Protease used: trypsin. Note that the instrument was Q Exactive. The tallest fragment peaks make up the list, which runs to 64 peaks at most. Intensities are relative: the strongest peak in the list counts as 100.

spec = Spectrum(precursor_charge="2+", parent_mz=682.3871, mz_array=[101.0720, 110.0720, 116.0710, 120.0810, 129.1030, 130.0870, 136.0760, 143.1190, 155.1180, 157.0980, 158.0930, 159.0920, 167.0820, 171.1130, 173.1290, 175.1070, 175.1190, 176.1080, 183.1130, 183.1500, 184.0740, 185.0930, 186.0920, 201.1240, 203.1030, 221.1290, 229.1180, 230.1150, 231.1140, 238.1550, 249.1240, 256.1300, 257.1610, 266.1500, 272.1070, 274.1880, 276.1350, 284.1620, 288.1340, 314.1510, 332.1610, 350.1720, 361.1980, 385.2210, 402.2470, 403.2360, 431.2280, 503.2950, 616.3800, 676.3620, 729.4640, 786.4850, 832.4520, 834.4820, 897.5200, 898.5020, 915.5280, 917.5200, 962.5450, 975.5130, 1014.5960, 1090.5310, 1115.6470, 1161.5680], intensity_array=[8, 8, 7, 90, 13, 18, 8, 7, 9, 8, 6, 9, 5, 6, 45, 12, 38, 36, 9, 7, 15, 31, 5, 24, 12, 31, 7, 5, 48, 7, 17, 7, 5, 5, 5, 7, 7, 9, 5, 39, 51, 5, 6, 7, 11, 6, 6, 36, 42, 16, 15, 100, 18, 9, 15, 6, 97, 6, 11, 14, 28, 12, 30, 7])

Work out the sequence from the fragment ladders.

From precursor m/z 682.3871 and charge 2+, the neutral mass comes to 1362.760 Da.

y series | from C-terminus | start H2O + H+ (19.018):
y1 175.1190: +156.1012 = R
y2 274.1880: +99.0690 = V
y3 402.2470: +128.0590 = Q
y4 503.2950: +101.0480 = T
y5 616.3800: +113.0850 = L/I
y6 729.4640: +113.0840 = L/I
y7 786.4850: +57.0210 = G
y8 915.5280: +129.0430 = E
y9 1014.5960: +99.0680 = V
y10 1115.6470: +101.0510 = T
Gap from the last y ion to MH+: 248.12 = a gap that may be F + T (this step gives no order)

In the b series, reading runs from the N-terminus and begins at a proton (1.007):
b2 249.1240: +248.1167 = a gap that may be F + T (this step gives no order)
b3 350.1720: +101.0480 = T

Combined: <248.1167>TVEGLLTQVR. These steps give only the mass of each gap. L = Leu or Ile.

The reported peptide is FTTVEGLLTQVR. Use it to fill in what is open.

Gap 248.1167 -> FT (248.116)
The peptide's calculated mass is 1362.751 Da.

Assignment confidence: 90%
Explained peaks:
101.0720  Imm-Q
120.0810  Imm-F
143.1190  int. GL-CO
158.0930  y(1)-NH3
171.1130  int. GL
173.1290  int. TV-CO
175.1070  int. TT-CO
175.1190  y(1)
183.1130  int. TV-H2O
185.0930  int. TT-H2O
201.1240  int. TV
203.1030  int. TT
221.1290  a(2)
229.1180  int. VE
230.1150  int. TQ
231.1140  b(2)-H2O
249.1240  b(2)
257.1610  y(2)-NH3
274.1880  y(2)
332.1610  b(3)-H2O
350.1720  b(3)
385.2210  y(3)-NH3
402.2470  y(3)
431.2280  b(4)-H2O
503.2950  y(4)
616.3800  y(5)
729.4640  y(6)
786.4850  y(7)
897.5200  y(8)-H2O
898.5020  y(8)-NH3
915.5280  y(8)
1014.5960  y(9)
1115.6470  y(10)